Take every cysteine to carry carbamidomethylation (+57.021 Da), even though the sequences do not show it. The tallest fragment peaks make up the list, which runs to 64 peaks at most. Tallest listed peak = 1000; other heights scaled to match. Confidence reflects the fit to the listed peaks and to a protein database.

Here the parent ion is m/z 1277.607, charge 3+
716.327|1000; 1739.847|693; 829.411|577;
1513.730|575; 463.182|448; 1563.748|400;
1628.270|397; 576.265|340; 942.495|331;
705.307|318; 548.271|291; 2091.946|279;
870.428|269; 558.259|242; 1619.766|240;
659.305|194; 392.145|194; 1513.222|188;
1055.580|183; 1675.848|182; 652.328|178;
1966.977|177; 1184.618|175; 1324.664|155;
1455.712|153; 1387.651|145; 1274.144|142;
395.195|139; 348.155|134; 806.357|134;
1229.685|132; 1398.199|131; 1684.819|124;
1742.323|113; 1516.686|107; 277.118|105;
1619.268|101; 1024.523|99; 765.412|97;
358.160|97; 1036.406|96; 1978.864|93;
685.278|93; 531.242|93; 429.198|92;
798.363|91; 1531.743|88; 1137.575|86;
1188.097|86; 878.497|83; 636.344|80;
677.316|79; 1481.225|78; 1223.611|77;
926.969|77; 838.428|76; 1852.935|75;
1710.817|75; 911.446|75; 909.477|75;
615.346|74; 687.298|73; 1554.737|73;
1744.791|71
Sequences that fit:
  AFEDLETDDFTTATGHINLPENSQELLLGTYM[+15.9949]TK (99%)
Explained intensity: 90%
Bonds covered: 23 of 33
Species: Homo sapiens
Measured neutral mass: 3829.799 Da
Peak identities: y6 (716.327), y15 (1739.847), y7 (829.411), y27++ M+1 (1513.730), b4 (463.182), y28++ (1563.748), y29++ (1628.270), b5 (576.265), y8 (942.495), b6 (705.307), a5 (548.271), b19 (2091.946), y15++ (870.428), y4 (558.259), y29-NH3++ (1619.766), y5 (659.305), internal FED (392.145), y27++ (1513.222), y9 (1055.580), y15-CH4SO (1675.848), y6-CH4SO (652.328), y17 (1966.977), y10 (1184.618), y24++ (1324.664), y26++ (1455.712), y23++ (1274.144), y3 (395.195), b3 (348.155), b7 (806.357), y25++ (1398.199), y30++ (1684.819), y31++ (1742.323), internal FE (277.118), y29-H2O++ (1619.268), y7-CH4SO (765.412), internal EDL (358.160), b9 (1036.406), b18 (1978.864), internal PENSQE (685.278), y28-CH4SO++ (1531.743), y20++ (1137.575), y21++ (1188.097), y8-CH4SO (878.497), a6 (677.316), y27-CH4SO++ (1481.225), y22++ (1223.611), y16++ (926.969), y15-CH4SO++ (838.428), y16 (1852.935), b6-H2O (687.298), y28-H2O++ (1554.737)

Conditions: Taxon: Homo sapiens. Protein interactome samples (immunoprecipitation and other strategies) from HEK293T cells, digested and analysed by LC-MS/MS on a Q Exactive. The sample: strain: HEK293T; material: cells. Digestion: trypsin. Fragmentation was done with HCD.